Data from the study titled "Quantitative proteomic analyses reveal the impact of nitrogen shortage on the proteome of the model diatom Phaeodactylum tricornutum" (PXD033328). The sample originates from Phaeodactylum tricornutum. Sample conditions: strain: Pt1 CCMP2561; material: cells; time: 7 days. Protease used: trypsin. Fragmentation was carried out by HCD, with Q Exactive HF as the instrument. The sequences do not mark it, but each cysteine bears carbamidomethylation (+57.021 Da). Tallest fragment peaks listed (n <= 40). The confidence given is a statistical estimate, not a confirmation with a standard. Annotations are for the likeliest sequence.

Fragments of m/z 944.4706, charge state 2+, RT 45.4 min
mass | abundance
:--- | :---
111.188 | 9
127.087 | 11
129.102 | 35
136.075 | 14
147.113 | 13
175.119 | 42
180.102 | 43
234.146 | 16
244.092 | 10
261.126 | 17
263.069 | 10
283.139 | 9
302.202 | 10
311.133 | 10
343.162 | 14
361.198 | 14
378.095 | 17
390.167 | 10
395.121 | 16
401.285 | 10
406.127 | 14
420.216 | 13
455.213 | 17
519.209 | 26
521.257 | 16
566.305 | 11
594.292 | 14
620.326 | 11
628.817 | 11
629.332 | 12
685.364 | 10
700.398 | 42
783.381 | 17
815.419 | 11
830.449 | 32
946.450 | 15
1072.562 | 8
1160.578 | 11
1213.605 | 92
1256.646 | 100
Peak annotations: y1 +R = 175.12, y3 +II = 401.29, y6 +SPD = 700.40, y7 +D = 815.42, y9 +EK = 1072.56, y11 +PS = 1256.65, y11^2 = 628.82, y12^2 +L = 685.36, b2 +LM[+15.9949] = 261.13, b3 +E = 390.17, b4 +E = 519.21, y11-17^2 = 620.33, b4-64 = 455.21, int. M[+15.9949]EE = 406.13
Suggested sequence: LM[+15.9949]EELPSEKDSPDIIR 99%
Modified residues: oxidation on M2; Error: -1.5 ppm; From protein: Calmodulin (PHATRDRAFT_30394, B7GAU1); Position in protein: 398-413; Taxon: Phaeodactylum tricornutum; Residues whose order the peaks leave open: L1-M2, P6-S7, E8-K9, S11-D13